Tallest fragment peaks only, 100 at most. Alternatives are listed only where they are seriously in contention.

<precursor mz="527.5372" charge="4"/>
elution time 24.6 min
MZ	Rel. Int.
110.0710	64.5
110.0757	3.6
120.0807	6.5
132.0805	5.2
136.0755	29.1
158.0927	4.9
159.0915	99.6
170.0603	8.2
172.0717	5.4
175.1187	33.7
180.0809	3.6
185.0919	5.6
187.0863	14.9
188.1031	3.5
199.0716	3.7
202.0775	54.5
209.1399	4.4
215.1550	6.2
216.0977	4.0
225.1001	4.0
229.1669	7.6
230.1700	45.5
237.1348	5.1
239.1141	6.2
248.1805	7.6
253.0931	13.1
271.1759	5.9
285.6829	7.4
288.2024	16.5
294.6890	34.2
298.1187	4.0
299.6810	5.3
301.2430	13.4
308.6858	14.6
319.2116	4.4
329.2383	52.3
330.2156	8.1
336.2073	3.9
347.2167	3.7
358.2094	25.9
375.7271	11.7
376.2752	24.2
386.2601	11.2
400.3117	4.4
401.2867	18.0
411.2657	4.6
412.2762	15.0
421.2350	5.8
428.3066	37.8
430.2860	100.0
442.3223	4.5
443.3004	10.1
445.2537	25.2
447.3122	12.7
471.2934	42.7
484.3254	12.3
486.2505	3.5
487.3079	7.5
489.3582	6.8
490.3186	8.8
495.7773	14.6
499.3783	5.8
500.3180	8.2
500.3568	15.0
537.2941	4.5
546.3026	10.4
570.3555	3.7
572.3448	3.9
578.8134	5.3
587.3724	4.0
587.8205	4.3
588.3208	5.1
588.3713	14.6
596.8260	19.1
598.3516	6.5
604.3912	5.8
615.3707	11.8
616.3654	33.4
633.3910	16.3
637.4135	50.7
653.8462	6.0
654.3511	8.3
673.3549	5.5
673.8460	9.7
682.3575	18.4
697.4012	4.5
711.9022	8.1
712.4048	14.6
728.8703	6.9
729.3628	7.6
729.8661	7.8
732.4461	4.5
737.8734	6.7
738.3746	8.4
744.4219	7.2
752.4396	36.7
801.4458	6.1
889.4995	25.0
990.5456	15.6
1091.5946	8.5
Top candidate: [+229.1629]-VTWQGNTTTHDHVILR (0.99)
PTMs: a TMT 6/10/11-plex tag on the N-terminus | Calculated monoisotopic mass: 2106.1173 Da | Precursor error: +1.1 ppm | Matched intensity: 60% | Bond coverage: 15 of 15 | Neutral mass: 2106.120 Da
Peak identities: 175.1187 = y_1 | 288.2024 = y_2 | 401.2867 = y_3 | 500.3568 = y_4 | 637.4135 = y_5 | 319.2116 = y_5 2+ | 752.4396 = y_6 | 889.4995 = y_7 | 445.2537 = y_7 2+ | 990.5456 = y_8 | 495.7773 = y_8 2+ | 1091.5946 = y_9 | 546.3026 = y_9 2+ | 596.8260 = y_10 2+ | 653.8462 = y_11 2+ | 682.3575 = y_12 2+ | 329.2383 = b_1 | 430.2860 = b_2 | 616.3654 = b_3 | 744.4219 = b_4 | 801.4458 = b_5 | 158.0927 = y_1-NH3 | 271.1759 = y_2-NH3 | 537.2941 = y_9-H2O 2+ | 587.8205 = y_10-H2O 2+ | 673.3549 = y_12-H2O 2+ | 673.8460 = y_12-NH3 2+ | 737.8734 = y_13-NH3 2+ | 412.2762 = b_2-H2O | 598.3516 = b_3-H2O | 301.2430 = a_1 | 588.3713 = a_3 | 172.0717 = int. GN | 188.1031 = int. NT-CO | 209.1399 = int. HV-CO | 216.0977 = int. NT | 225.1001 = int. HD-CO | 237.1348 = int. HV | 239.1141 = int. TH | 253.0931 = int. HD | 110.0710 = immonium H | 159.0915 = immonium W | 230.1700 = intact tag | 588.3208 = y_10-H2O 2+ iso1 | 654.3511 = y_11 2+ iso1 | 738.3746 = y_13-NH3 2+ iso1

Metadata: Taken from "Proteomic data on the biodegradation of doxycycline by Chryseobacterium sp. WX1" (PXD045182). The biological material was derived from Chryseobacterium sp. P567. Conditions of this sample: strain: WX1; material: cells; time: 24 h; medium: doxycycline degradation medium. Protease used: trypsin. Instrument used: Orbitrap Exploris 480. Fragmentation used: HCD.